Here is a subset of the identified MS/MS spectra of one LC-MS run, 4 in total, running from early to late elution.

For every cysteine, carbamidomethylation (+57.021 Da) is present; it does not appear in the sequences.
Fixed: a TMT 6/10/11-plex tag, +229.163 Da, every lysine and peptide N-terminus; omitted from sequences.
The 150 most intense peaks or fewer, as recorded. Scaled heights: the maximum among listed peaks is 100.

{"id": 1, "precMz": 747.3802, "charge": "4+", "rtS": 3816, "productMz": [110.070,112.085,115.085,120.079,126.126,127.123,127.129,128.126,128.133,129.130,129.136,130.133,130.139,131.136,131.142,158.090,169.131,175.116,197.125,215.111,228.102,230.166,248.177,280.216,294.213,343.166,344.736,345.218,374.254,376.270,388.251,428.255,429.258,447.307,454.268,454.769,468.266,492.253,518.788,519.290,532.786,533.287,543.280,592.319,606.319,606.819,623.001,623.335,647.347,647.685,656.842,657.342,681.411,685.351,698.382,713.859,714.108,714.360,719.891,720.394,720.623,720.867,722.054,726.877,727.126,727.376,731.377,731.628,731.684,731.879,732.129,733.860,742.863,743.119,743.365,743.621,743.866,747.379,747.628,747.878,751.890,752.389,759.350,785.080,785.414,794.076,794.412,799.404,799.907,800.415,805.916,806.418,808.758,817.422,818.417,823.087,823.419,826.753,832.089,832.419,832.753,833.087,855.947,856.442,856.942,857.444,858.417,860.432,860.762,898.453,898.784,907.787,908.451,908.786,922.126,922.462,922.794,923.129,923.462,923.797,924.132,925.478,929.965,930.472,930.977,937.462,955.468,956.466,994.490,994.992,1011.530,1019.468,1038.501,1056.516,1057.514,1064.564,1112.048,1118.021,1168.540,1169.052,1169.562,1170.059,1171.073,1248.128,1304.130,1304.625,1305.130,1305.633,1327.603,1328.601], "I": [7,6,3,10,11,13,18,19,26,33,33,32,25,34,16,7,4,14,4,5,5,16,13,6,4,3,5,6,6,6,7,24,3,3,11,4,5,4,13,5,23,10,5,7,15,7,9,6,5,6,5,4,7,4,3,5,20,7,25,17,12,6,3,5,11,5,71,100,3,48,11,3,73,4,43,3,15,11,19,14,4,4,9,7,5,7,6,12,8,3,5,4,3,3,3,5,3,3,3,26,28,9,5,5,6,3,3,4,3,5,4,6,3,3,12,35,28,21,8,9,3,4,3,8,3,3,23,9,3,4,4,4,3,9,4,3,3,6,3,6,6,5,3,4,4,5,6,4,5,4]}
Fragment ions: 175.116 (y1 +R), 345.218 (y3 +LG), 492.253 (y4 +M[Oxidation]), 1019.468 (y9), 751.890 (y13^2), 294.213 (b1^2 +K), 344.736 (b2^2 +T), 388.251 (b3^2 +S), 468.266 (b4^2 +C), 1064.564 (b5 +E), 532.786 (b5^2), 606.319 (b6^2 +F), 656.842 (b7^2 +T), 685.351 (b8^2 +G), 742.863 (b9^2 +D), 799.404 (b10^2 +I), 855.947 (b11^2 +L), 623.001 (b12^3 +R), 722.054 (b15^3 +TPV), 794.076 (b17^3 +SE), 1248.128 (b18^2 +D), 832.419 (b18^3), 158.090 (y1-17), 215.111 (y2-17), 428.255 (y4-64), 543.280 (y5-64), 759.350 (y7-64), 858.417 (y8-64), 955.468 (y9-64), 1056.516 (y10-64), 719.891 (y13-64^2), 733.860 (b9-18^2), 925.478 (b12-17^2), 731.377 (parent-64^4), 743.119 (parent-17^4), 747.379 (parent^4), 454.268 (int(RTPV)), 112.085 (imm R-17), 120.079 (imm F), 230.166 (cleaved tag), 126.126 (reporter ion), 127.123 (reporter ion), 127.129 (reporter ion), 128.126 (reporter ion), 128.133 (reporter ion), 129.130 (reporter ion), 129.136 (reporter ion), 130.133 (reporter ion), 130.139 (reporter ion), 131.136 (reporter ion), 131.142 (reporter ion), 429.258 (y4-64+i), 533.287 (b5^2+i), 606.819 (b6^2+i), 623.335 (b12^3+i), 657.342 (b7^2+i), 720.394 (y13-64^2+i), 731.628 (parent-64^4+i), 731.879 (parent-64^4+2i), 732.129 (parent-64^4+3i), 743.365 (b9^2+i), 743.866 (b9^2+2i), 747.628 (parent^4+i), 747.878 (parent^4+2i), 752.389 (y13^2+i), 794.412 (b17^3+i), 799.907 (b10^2+i), 800.415 (b10^2+2i), 832.753 (b18^3+i), 833.087 (b18^3+2i), 856.442 (b11^2+i), 856.942 (b11^2+2i), 857.444 (b11^2+3i), 956.466 (y9-64+i), 1057.514 (y10-64+i)
Best candidate: KTSCEFTGDILRTPVSEDM[Oxidation]LGR
Certainty: very strong
Backbone bonds with an ion: 18 of 21 | Organism: Mus musculus | Order not shown by the fragments: P14-V15, S16-E17, L20-G21

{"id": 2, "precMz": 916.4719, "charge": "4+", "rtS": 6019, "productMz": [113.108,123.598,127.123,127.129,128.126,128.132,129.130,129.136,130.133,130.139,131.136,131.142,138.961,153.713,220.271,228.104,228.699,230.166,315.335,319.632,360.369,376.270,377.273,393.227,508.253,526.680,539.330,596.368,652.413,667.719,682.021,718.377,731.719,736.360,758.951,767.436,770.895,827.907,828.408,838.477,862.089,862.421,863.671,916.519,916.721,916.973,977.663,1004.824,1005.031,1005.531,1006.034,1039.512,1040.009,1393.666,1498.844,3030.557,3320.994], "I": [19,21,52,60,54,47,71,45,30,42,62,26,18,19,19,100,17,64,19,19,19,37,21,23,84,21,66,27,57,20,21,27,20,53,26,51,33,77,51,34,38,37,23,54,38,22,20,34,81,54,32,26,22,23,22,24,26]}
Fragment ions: 376.270 (y1 +K), 539.330 (y2 +Y), 652.413 (y3 +L), 767.436 (y4 +D), 838.477 (y5 +A), 1005.031 (y15^2), 393.227 (b1 +Y), 508.253 (b2 +D), 736.360 (b4 +LD), 827.907 (b10^2), 862.089 (b18^3), 718.377 (int(PSRYIT)), 230.166 (cleaved tag), 127.123 (reporter ion), 127.129 (reporter ion), 128.126 (reporter ion), 128.132 (reporter ion), 129.130 (reporter ion), 129.136 (reporter ion), 130.133 (reporter ion), 130.139 (reporter ion), 131.136 (reporter ion), 131.142 (reporter ion), 828.408 (b10^2+i), 862.421 (b18^3+i), 1005.531 (y15^2+i), 1006.034 (y15^2+2i)
Best candidate: YDLDFKSPDDPSRYITPDQLADLYK
Certainty: strong
Backbone bonds with an ion: 10 of 24 | Organism: Mus musculus | Order not shown by the fragments: L3-D4, F5-D10, P11-D18, Q19-L20

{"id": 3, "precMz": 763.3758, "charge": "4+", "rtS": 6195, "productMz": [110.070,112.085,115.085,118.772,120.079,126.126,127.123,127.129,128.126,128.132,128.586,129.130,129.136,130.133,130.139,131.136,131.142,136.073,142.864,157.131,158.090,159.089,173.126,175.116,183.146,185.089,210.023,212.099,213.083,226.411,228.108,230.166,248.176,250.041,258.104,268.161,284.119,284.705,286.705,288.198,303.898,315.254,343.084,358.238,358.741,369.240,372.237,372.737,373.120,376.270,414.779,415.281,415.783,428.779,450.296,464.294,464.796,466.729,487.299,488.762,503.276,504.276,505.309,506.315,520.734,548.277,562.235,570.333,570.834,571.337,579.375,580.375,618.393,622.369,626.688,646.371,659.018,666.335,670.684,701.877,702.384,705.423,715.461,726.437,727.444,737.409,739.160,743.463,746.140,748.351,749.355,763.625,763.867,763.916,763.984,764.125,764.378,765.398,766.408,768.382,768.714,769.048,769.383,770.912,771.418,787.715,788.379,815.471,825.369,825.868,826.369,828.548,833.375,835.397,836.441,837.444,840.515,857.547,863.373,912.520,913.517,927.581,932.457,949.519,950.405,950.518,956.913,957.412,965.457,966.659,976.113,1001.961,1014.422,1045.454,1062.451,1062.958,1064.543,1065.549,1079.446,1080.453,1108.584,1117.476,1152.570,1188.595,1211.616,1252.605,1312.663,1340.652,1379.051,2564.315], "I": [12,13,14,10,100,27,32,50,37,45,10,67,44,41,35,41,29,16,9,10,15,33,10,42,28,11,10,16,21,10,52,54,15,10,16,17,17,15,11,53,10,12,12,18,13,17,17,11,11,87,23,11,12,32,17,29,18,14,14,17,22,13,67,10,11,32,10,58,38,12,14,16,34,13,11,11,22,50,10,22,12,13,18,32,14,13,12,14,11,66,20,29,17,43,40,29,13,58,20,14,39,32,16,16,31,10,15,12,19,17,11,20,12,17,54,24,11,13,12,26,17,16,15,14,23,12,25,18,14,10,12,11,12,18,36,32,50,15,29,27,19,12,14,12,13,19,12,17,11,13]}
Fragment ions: 175.116 (y1 +R), 288.198 (y2 +L), 548.277 (y4 +ME), 748.351 (y6 +AE), 863.373 (y7 +D), 950.405 (y8 +S), 1079.446 (y9 +E), 825.369 (y13^2), 1062.451 (y17^2), 743.463 (b4), 372.237 (b4^2), 428.779 (b5^2 +L), 927.581 (b6 +A), 464.294 (b6^2), 570.333 (b8^2 +PD), 768.382 (b17^3), 158.090 (y1-17), 579.375 (b3-17), 726.437 (b4-17), 770.912 (b11-17^2), 284.119 (int(APD)), 112.085 (imm R-17), 120.079 (imm F), 159.089 (imm W), 230.166 (cleaved tag), 126.126 (reporter ion), 127.123 (reporter ion), 127.129 (reporter ion), 128.126 (reporter ion), 128.132 (reporter ion), 129.130 (reporter ion), 129.136 (reporter ion), 130.133 (reporter ion), 130.139 (reporter ion), 131.136 (reporter ion), 131.142 (reporter ion), 372.737 (b4^2+i), 464.796 (b6^2+i), 570.834 (b8^2+i), 571.337 (b8^2+2i), 727.444 (b4-17+i), 749.355 (y6+i), 825.868 (y13^2+i), 826.369 (y13^2+2i), 1062.958 (y17^2+i), 1080.453 (y9+i)
Best candidate: RPLFLAPDFDRWLDESDAEMELR
Certainty: strong
Backbone bonds with an ion: 12 of 22 | Organism: Mus musculus | Order not shown by the fragments: R1-F4, P7-D8, F9-D10, R11-D14, A18-E19, M20-E21

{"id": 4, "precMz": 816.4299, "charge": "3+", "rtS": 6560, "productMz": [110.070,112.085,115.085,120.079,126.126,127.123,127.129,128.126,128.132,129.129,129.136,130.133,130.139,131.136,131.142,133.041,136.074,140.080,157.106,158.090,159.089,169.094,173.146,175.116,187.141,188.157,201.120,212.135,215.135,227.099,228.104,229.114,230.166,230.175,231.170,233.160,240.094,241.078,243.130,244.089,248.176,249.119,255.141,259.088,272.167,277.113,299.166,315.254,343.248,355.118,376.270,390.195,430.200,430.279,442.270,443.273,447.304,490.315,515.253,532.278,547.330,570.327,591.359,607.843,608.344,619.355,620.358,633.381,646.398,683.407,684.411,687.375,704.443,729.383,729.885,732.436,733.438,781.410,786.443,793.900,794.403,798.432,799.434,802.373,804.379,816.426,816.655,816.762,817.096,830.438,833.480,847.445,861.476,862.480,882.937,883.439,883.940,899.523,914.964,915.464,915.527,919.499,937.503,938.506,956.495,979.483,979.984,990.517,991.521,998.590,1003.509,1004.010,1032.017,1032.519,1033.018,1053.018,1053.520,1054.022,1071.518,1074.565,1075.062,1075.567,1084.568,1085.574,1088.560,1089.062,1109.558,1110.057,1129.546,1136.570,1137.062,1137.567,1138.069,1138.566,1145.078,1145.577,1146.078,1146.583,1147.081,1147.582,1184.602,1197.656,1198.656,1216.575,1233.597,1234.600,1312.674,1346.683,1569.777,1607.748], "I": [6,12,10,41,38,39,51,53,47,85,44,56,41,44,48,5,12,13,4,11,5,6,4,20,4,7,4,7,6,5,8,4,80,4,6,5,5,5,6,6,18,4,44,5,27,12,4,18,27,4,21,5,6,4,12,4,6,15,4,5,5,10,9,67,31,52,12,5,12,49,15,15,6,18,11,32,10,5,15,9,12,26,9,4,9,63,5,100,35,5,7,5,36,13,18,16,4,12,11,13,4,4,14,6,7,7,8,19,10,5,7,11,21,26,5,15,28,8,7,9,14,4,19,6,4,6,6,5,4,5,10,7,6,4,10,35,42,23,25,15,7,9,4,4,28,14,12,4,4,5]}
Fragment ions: 175.116 (y1 +R), 272.167 (y2 +P), 442.270 (y4 +GL), 570.327 (y5 +Q), 683.407 (y6 +I), 798.432 (y7 +D), 607.843 (y10^2 +LFR), 729.383 (y12^2 +QD), 793.900 (y13^2 +E), 914.964 (y15^2 +LE), 979.483 (y16^2 +E), 1053.018 (y17^2 +F), 343.248 (b1 +L), 490.315 (b2 +F), 619.355 (b3 +E), 732.436 (b4 +L), 861.476 (b5 +E), 990.517 (b6 +E), 1233.597 (b8 +QD), 1346.683 (b9 +L), 882.937 (b12^2 +FRD), 1003.509 (b14^2 +IQ), 1032.017 (b15^2 +G), 1088.560 (b16^2 +L), 157.106 (y1-18), 158.090 (y1-17), 255.141 (y2-17), 781.410 (y7-17), 937.503 (y8-17), 1084.568 (y9-17), 1197.656 (y10-17), 1312.674 (y11-17), 1569.777 (y13-17), 1216.575 (b8-17), 315.254 (a1), 591.359 (a3), 704.443 (a4), 833.480 (a5), 816.426 (parent^3), 201.120 (int(DL-28)), 215.135 (int(EL-28)), 229.114 (int(DL)), 241.078 (int(EE-18)), 243.130 (int(EL)), 244.089 (int(QD)), 249.119 (int(FE-28)), 259.088 (int(EE)), 277.113 (int(FE)), 299.166 (int(IQG)), 390.195 (int(FEL)), 532.278 (int(DLFR)), 112.085 (imm R-17), 120.079 (imm F), 230.166 (cleaved tag), 126.126 (reporter ion), 127.123 (reporter ion), 127.129 (reporter ion), 128.126 (reporter ion), 128.132 (reporter ion), 129.129 (reporter ion), 129.136 (reporter ion), 130.133 (reporter ion), 130.139 (reporter ion), 131.136 (reporter ion), 131.142 (reporter ion), 231.170 (cleaved tag+i), 443.273 (y4+i), 608.344 (y10^2+i), 620.358 (b3+i), 684.411 (y6+i), 729.885 (y12^2+i), 733.438 (b4+i), 794.403 (y13^2+i), 799.434 (y7+i), 816.762 (parent^3+i), 817.096 (parent^3+2i), 862.480 (b5+i), 883.439 (b12^2+i), 883.940 (b12^2+2i), 915.464 (y15^2+i), 938.506 (y8-17+i), 979.984 (y16^2+i), 991.521 (b6+i), 1004.010 (b14^2+i), 1032.519 (b15^2+i), 1033.018 (b15^2+2i), 1053.520 (y17^2+i), 1054.022 (y17^2+2i), 1085.574 (y9-17+i), 1089.062 (b16^2+i), 1198.656 (y10-17+i), 1234.600 (b8+i)
Best candidate: LFELEEQDLFRDIQGLPR
Certainty: very strong
Backbone bonds with an ion: 15 of 17 | Organism: Mus musculus | Order not shown by the fragments: Q7-D8, F10-R11

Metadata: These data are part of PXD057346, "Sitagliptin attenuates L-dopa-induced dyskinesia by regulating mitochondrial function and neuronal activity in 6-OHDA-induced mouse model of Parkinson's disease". The sample derives from Mus musculus. Sample conditions: run type: fraction series; material: striatum; mixed conditions: vehicle + L-dopa and sitagliptin + L-dopa; fraction: fraction 03. Peptides were produced with trypsin as the protease. Fragmentation by HCD; spectra measured on Orbitrap Exploris 240.